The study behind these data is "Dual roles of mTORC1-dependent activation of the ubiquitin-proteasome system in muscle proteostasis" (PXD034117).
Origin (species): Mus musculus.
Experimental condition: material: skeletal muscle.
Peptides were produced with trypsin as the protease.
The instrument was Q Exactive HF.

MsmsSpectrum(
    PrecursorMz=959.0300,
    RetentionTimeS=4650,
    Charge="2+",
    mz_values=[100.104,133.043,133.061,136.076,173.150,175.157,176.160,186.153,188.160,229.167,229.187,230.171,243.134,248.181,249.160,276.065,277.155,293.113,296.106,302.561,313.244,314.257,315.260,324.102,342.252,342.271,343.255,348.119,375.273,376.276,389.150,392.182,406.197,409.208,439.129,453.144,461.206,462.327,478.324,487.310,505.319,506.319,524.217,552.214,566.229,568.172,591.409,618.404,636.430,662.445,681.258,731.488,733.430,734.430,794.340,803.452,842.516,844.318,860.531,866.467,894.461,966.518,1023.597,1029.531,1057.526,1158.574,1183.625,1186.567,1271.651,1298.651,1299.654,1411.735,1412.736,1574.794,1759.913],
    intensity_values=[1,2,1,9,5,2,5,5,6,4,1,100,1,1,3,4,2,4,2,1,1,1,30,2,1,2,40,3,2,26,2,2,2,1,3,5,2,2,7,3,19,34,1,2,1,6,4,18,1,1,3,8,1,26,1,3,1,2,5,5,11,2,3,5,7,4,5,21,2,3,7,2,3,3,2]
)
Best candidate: [TMT6plex]-IYIDC[Carbamidomethyl]YEIIEK[TMT6plex] - very high
PTMs: a TMT 6/10/11-plex tag on the N-terminus, carbamidomethylation on C5 and a TMT 6/10/11-plex tag on K11
Chemical formula: C83[13C]8H143N15[15N]2O25S
Precursor error: +4.4 ppm
Explained intensity: 87%
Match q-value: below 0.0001
Protein's organism: Mus musculus
Observed mass: 1916.045 Da
Order not fixed by the main ion series: none
Annotated peaks:
376.276,y1
505.319,y2
618.404,y3
731.488,y4
860.531,y5
1023.597,y6
1183.625,y7
1298.651,y8
1411.735,y9
1574.794,y10
343.255,b1
506.319,b2
734.430,b4
894.461,b5
1057.526,b6
1186.567,b7
1299.654,b8
1412.736,b9
487.310,y2-18
842.516,y5-18
315.260,a1
478.324,a2
591.409,a3
866.467,a5
1029.531,a6
1158.574,a7
1271.651,a8
243.134,int. EI
249.160,int. YI-28
276.065,int. DC[Carbamidomethyl]
277.155,int. YI
293.113,int. YE
296.106,int. C[Carbamidomethyl]Y-28
324.102,int. C[Carbamidomethyl]Y
389.150,int. IDC[Carbamidomethyl]
392.182,int. YID
406.197,int. YEI
439.129,int. DC[Carbamidomethyl]Y
453.144,int. C[Carbamidomethyl]YE
552.214,int. YIDC[Carbamidomethyl]
566.229,int. C[Carbamidomethyl]YEI
568.172,int. DC[Carbamidomethyl]YE
133.043,C(cam) immonium
136.076,Y immonium
230.171,whole tag